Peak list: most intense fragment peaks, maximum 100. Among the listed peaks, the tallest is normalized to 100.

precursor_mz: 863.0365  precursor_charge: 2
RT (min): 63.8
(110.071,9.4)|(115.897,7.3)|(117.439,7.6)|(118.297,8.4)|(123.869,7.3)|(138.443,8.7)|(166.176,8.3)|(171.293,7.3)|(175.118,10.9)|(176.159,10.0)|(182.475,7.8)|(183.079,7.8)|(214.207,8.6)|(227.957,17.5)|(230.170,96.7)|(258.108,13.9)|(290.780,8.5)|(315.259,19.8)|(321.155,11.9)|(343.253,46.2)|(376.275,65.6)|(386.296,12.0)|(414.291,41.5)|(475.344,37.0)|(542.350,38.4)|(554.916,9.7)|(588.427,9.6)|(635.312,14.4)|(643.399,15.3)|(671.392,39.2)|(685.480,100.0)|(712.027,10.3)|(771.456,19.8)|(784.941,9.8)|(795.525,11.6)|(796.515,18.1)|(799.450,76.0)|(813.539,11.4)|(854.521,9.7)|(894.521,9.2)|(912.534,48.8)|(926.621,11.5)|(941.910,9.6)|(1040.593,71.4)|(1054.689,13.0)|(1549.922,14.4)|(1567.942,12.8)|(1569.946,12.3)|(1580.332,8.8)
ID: [TMT6plex]-LAQEQIQPLVK[TMT6plex] [very strong, 99%]
Formula: C73[13C]8H139N17[15N]2O21
Theoretical neutral mass: 1724.0602 Da
Explained intensity: 76%
Bonds covered: 10 of 10
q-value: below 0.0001
Order not fixed by the main ion series: none
Fragment ions: [(230.170, "intact tag"), (258.108, "internal QE"), (315.259, "a1"), (343.253, "b1"), (376.275, "y1"), (386.296, "a2"), (414.291, "b2"), (475.344, "y2"), (542.350, "b3"), (588.427, "y3"), (643.399, "a4"), (671.392, "b4"), (685.480, "y4"), (771.456, "a5"), (796.515, "y5-17"), (799.450, "b5"), (813.539, "y5"), (854.521, "parent-17(2+)"), (894.521, "b6-18"), (912.534, "b6"), (926.621, "y6"), (1040.593, "b7"), (1054.689, "y7")]

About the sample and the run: The material is from Drosophila melanogaster. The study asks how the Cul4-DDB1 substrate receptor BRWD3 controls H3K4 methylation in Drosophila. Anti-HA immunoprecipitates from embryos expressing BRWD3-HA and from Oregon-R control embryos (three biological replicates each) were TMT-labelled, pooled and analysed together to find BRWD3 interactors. Sample details: material: embryos; time: 18-24 h after egg laying; extract: anti-HA immunoprecipitation; mixed conditions: BRWD3-HA IP and Oregon-R control IP, 3 replicates each. Peptides were generated by digestion with trypsin. Data were collected with HCD fragmentation on Orbitrap Fusion.